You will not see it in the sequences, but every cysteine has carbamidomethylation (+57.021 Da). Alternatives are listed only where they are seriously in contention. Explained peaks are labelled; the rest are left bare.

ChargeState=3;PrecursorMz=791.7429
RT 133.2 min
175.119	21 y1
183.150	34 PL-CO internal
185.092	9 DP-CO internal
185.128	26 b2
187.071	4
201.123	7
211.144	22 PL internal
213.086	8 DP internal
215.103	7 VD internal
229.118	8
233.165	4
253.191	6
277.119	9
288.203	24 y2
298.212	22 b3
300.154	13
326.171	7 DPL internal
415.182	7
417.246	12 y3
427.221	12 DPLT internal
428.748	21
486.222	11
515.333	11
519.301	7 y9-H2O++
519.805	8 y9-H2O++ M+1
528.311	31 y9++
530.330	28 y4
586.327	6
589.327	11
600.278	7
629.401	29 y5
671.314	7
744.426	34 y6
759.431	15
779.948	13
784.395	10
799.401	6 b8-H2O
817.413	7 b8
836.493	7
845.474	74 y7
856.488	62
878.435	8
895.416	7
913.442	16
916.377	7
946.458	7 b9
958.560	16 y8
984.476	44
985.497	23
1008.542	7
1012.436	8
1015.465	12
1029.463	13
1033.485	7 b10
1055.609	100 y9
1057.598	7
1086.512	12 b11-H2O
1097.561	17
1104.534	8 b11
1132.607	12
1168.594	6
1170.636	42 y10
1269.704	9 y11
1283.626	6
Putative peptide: IAIMGTTEESAVDPLTDVIELR
How sure: 0.99
Precursor mass error: -3.2 ppm | Bonds covered: 16 of 21 | Neutral mass: 2372.207 Da | Cleavage: one end was not made by the enzyme

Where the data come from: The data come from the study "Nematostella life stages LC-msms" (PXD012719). Sample from Nematostella vectensis. Proteins were digested with trypsin. Fragmentation was carried out by HCD, with Q Exactive as the instrument.